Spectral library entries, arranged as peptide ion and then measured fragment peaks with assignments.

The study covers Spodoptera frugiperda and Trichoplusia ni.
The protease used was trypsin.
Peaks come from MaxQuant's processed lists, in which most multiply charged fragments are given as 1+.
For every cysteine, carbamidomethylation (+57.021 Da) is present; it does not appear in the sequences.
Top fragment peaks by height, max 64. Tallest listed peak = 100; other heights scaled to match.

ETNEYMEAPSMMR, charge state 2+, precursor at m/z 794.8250
- 223.108(100)
- 944.523(99)
- 952.405(48) y_8
- 943.523(40)
- 1115.467(33) y_9
- 621.286(33) y_5
- 692.322(31) y_6
- 821.364(30) y_7
- 556.239(30)
- 1387.688(29)
- 251.103(24)
- 366.130(21)
- 136.076(18) Imm-Y
- 926.501(14)
- 427.221(14)
- 1698.888(13)
- 435.151(13)
- 542.248(12)
- 296.123(12)
- 669.322(11)
- 1157.630(11)
- 846.471(10)
- 456.173(9) b_4-H2O
- 244.093(9)
- 203.067(9)
- 1272.654(9)
- 657.290(9)
- 129.102(9)
- 314.135(8)
- 181.098(8)
- 178.087(7)
- 199.108(7)
- 453.162(7)
- 275.208(7)
- 1389.676(7)
- 327.129(7) b_3-H2O
- 444.174(7)
- 279.098(7)
- 431.180(6)
- 850.940(6)
- 1043.603(6)
- 798.424(6)
- 1244.502(6) y_10
- 309.119(6)
- 1358.542(5) y_11
- 1500.761(5)
- 213.087(5) b_2-H2O
- 171.113(5)
- 409.210(5)
- 185.092(4)
- 298.137(4) int(EAP)
- 604.259(4) y_5-NH3
- 226.082(4)
- 755.351(4)
- 407.158(4) int(NEY)
- 756.371(4)
- 797.409(4)
- 617.362(4)
- 283.103(4)
- 173.128(4)
- 229.119(4)
- 474.183(4) b_4
- 316.151(4)
- 925.512(4)
Estimated confidence: secure

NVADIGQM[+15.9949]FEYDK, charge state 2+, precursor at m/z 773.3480
- 186.124(100) a_2
- 1033.431(52) y_8
- 1332.580(50) y_11
- 214.119(47) b_2
- 1268.583(45) y_11-CH4SO
- 969.434(43) y_8-CH4SO
- 400.183(23) b_4
- 701.315(16) y_5
- 425.204(15) y_3
- 1197.538(13) y_10-CH4SO
- 848.355(12) y_6
- 1261.545(12) y_10
- 843.494(11)
- 169.097(11)
- 285.156(10) b_3
- 1082.522(10) y_9-CH4SO
- 1146.514(10) y_9
- 554.249(10) y_4
- 141.102(9)
- 784.359(8)
- 262.140(7) y_2
- 268.129(6) b_3-NH3
- 127.087(6)
- 136.076(5) Imm-Y
- 147.113(5) y_1
- 383.158(4) b_4-NH3
- 226.119(4)
- 424.157(4) int(M[+15.9949]FE)
- 912.418(4)
- 536.239(4) y_4-H2O
- 333.125(3) int(GQM[+15.9949])
- 129.102(3) y_1-H2O
- 201.124(3) int(DI-CO)
- 296.124(3)
- 286.137(2)
- 1043.404(2)
- 972.524(2)
- 457.209(2)
- 609.235(2)
- 708.310(2)
- 414.200(2) int(DIGQ)
- 1071.611(2)
- 895.393(2)
- 1016.409(1) y_8-NH3
- 908.404(1)
- 197.093(1) b_2-NH3
- 277.118(1) int(FE)
- 295.112(1) int(M[+15.9949]F)
- 959.390(1) y_7-NH3
- 400.237(1)
- 1251.590(1)
- 229.119(1) int(DI)
- 1441.652(1)
- 976.417(1) y_7
- 779.350(1)
- 475.218(1)
- 1250.575(1)
- 1015.439(1)
- 386.204(1)
- 267.145(1) b_3-H2O
- 366.129(1)
- 632.274(1)
- 615.391(1)
- 909.393(1)
Estimated confidence: secure

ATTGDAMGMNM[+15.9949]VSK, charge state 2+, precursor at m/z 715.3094
- 456.265(100)
- 782.356(68) y_7
- 384.225(66)
- 913.394(51) y_8
- 455.262(50)
- 555.333(48)
- 313.187(36)
- 718.364(34)
- 356.191(27)
- 274.104(26) int(TGD)
- 698.389(22)
- 849.403(21)
- 984.428(20) y_9
- 626.368(19)
- 261.157(18)
- 527.309(17)
- 234.145(17) y_2
- 1156.479(16) y_11
- 484.296(16)
- 594.293(15) y_5
- 1157.465(15)
- 554.332(15)
- 428.270(14)
- 242.150(14)
- 256.130(14) b_3-H2O
- 1092.488(13) y_11-CH4SO
- 145.097(13) a_2
- 285.156(13)
- 376.180(12)
- 1257.537(12) y_12
- 489.266(9)
- 345.140(8) int(TGDA)
- 227.176(7)
- 920.433(7) y_9-CH4SO
- 428.176(6) b_5-H2O
- 400.184(6)
- 411.247(6)
- 427.268(6)
- 333.213(6) y_3
- 327.131(5)
- 526.307(5)
- 410.168(5)
- 483.294(5)
- 510.314(5)
- 530.295(5) y_5-CH4SO
- 155.081(5) b_2-H2O
- 1099.444(5) y_10
- 173.092(5) b_2
- 1093.464(5)
- 697.417(4)
- 375.154(4) int(TTGD)
- 473.898(4)
- 410.238(4)
- 341.148(4)
- 226.117(4)
- 582.565(4)
- 127.087(4)
- 175.230(4)
- 129.103(3) y_1-H2O
- 134.288(3)
- 121.526(3)
Estimated confidence: probable

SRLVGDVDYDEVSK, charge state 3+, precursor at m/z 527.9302
- 628.342(100) b_6
- 855.373(39) y_7
- 577.283(28) y_5
- 740.349(26) y_6
- 842.434(15) b_8
- 646.336(13)
- 136.076(13) Imm-Y
- 456.292(11) b_4
- 234.145(9) y_2
- 251.102(8) int(DY-CO)
- 727.409(7) b_7
- 173.129(7)
- 462.257(7) y_4
- 843.453(7)
- 513.321(7) b_5
- 645.335(6)
- 523.164(4) int(DYDE)
- 333.215(4) y_3
- 854.356(4)
- 837.359(3) y_7-H2O
- 235.118(3)
- 245.077(3) int(DE)
- 129.103(3) y_1-H2O
- 428.297(3) a_4
- 214.652(3)
- 279.098(2) int(DY)
- 363.202(2)
- 175.118(2)
- 201.121(2)
- 547.739(2)
- 289.162(2)
- 402.244(2)
- 394.126(2) int(DYD)
- 147.112(2) y_1
- 1291.881(2)
- 216.071(2)
- 180.652(2)
- 129.113(2) Imm-R
Estimated confidence: secure

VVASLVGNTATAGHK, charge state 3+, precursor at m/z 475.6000
- 856.430(100) y_9
- 171.149(55) a_2
- 232.142(50)
- 458.198(48)
- 254.150(31) int(ASL-H2O)
- 955.489(30) y_10
- 199.144(27) b_2
- 147.415(23)
- 147.392(19)
- 513.279(13) y_5
- 839.406(13) y_9-NH3
- 457.218(13)
- 584.314(12) y_6
- 799.398(11) y_8
- 412.231(10) y_4
- 173.128(9) int(SL-CO)
- 201.123(9) int(SL)
- 120.081(8)
- 272.160(8) int(ASL)
- 129.102(8) y_1-H2O
- 175.120(8)
- 159.076(7) int(AS)
- 1311.692(7)
- 262.625(7)
- 147.113(7) y_1
- 171.113(7) int(VA)
- 143.118(7) int(VA-CO)
- 903.699(7)
- 937.959(7)
- 214.086(7)
- 220.050(6)
- 147.377(5)
Estimated confidence: secure